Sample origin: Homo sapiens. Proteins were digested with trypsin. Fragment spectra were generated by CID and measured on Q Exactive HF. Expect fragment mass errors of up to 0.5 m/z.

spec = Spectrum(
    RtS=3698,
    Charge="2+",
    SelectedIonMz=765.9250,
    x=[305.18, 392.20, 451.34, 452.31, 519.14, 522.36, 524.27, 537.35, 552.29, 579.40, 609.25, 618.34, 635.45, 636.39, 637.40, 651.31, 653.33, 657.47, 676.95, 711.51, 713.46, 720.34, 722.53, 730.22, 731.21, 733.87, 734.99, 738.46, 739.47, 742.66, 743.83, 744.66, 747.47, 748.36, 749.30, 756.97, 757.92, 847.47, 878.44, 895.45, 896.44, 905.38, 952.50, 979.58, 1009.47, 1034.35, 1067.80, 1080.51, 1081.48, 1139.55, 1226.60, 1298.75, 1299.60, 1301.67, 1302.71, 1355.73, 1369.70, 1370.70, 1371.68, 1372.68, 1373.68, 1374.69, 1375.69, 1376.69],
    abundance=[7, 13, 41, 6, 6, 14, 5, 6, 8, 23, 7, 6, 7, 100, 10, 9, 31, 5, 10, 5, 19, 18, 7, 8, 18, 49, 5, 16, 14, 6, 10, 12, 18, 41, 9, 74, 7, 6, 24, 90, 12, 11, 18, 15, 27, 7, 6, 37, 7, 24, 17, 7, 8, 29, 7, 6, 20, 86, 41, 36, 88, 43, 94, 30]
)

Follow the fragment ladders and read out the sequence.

The precursor has m/z 765.9250 and charge 2+, which gives a neutral mass of 1529.835 Da.

y series (read from the C-terminus; start 19.018, water plus a proton):
y1 451.34: +432.32 = K(+304.21)
y2 522.36: +71.02 = A
y3 579.40: +57.04 = G
y4 636.39: +56.99 = G
y6 878.44: +242.05 = maybe E + L/I, or N + Q; order not shown
y7 979.58: +101.14 = T
y8 1139.55: +159.97 = C(+57.02)
Remainder from the last y ion to MH+: 391.29 = S with the terminal +304.21

We read the b series from the N-terminus, starting from a proton (1.007):
b1 392.20: +391.19 = S with the terminal +304.21
b2 552.29: +160.09 = C(+57.02)
b3 653.33: +101.04 = T
b5 895.45: +242.12 = maybe E + L/I, or N + Q; order not shown
b6 952.50: +57.05 = G
b7 1009.47: +56.97 = G
b8 1080.51: +71.04 = A
Gap between the last b ion and the whole peptide (MH+, less water): 432.32 = K(+304.21)

Putting the steps together: (tmtpro)-SC(cam)T{242.12}GGAK(tmtpro). This is not a full sequence.

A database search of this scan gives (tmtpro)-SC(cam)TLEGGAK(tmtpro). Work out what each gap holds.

242.12: LE, 242.127 by calculation
Peptide mass: 1529.837 Da (calculated).

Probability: 0.99
Ion assignments: b1 = 392.20, y1 = 451.34, y1 isotope = 452.31, y2 = 522.36, a2 = 524.27, b2 = 552.29, y3 = 579.40, y4-H2O = 618.34, b3-H2O = 635.45, y4 = 636.39, y4 isotope = 637.40, b3 = 653.33, y5-H2O = 747.47, b4-H2O or y5-NH3 = 748.36, prec-H2O(2+) = 756.97, y6 = 878.44, b5 = 895.45, b5 isotope = 896.44, b6 = 952.50, y7 = 979.58, b7 = 1009.47, b8 = 1080.51, b8 isotope = 1081.48, y8 = 1139.55